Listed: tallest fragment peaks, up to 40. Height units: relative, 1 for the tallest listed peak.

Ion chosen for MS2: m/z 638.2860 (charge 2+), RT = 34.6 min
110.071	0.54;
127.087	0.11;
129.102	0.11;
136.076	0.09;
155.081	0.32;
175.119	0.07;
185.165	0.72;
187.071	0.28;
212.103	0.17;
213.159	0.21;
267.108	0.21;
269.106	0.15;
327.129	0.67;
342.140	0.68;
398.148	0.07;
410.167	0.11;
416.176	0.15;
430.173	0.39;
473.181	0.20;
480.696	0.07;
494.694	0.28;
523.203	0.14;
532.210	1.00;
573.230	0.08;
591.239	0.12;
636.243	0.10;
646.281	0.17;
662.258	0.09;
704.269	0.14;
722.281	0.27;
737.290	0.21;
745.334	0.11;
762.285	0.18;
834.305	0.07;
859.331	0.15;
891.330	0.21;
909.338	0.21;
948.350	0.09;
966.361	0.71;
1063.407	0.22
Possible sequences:
  VLPGGDTYMHEG | 0.99
Mods: none
Protein's organism: Homo sapiens
Matched peaks:
532.210,y10++
185.165,a2
966.361,y9
342.140,y3
327.129,internal-PGGD
110.071,imm(H)
155.081,internal-PG
187.071,y2-H2O
1063.407,y10
909.338,y8
891.330,y8-H2O
267.108,internal-HE
737.290,y6
213.159,b2
473.181,y4
212.103,internal-PGG
269.106,internal-MH
523.203,y10-H2O++
591.239,internal-PGGDTY
127.087,internal-PG-CO
636.243,y5
136.076,imm(Y)
948.350,y9-H2O
398.148,internal-MHE
834.305,y7-H2O

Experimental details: Species: Homo sapiens. Dissociation method: HCD.